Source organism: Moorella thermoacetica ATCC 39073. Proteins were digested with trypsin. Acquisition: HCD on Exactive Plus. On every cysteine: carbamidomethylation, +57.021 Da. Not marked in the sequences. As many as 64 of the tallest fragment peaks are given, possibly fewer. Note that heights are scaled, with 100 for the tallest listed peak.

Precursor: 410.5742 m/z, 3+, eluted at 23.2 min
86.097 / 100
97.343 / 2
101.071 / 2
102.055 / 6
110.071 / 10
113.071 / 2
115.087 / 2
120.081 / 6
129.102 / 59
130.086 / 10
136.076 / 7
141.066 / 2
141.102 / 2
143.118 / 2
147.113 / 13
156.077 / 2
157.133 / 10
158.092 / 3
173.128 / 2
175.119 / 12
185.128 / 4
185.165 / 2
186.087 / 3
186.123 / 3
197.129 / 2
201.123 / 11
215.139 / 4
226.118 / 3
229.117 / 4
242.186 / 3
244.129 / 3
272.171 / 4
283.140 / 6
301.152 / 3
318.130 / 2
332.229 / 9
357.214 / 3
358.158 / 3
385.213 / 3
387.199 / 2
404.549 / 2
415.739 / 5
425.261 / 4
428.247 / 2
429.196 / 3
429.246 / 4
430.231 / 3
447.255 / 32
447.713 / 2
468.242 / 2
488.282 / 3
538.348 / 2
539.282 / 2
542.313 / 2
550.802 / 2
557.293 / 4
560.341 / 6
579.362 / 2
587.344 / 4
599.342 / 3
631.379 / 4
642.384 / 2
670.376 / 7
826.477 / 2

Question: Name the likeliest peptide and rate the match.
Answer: LKDLEAIN(+0.98)GKK, probability 98%

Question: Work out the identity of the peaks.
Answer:
  86.097 imm L/I
  102.055 imm E
  129.102 y1-H2O
  130.086 y1-NH3
  147.113 y1
  157.133 internal AI-CO
  185.128 internal AI
  186.123 internal GK
  201.123 internal DL-CO
  229.117 internal DL
  242.186 b2
  244.129 internal KD
  301.152 internal N(+0.98)GK
  332.229 y3
  357.214 b3
  358.158 internal DLE
  428.247 y8-H2O²⁺
  429.196 internal DLEA
  429.246 y4-H2O
  430.231 y4-NH3
  447.255 y4
  542.313 b10²⁺
  560.341 y5
  599.342 b5
  631.379 y6
  642.384 a6
  670.376 b6

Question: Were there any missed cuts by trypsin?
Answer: The sequence shows 2: after K2 and K10.

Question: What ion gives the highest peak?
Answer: At m/z 86.097 the ion is imm L/I, which denotes the immonium ion of leucine or isoleucine.

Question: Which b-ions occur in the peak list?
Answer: b2, b3, b5, b6 and b10.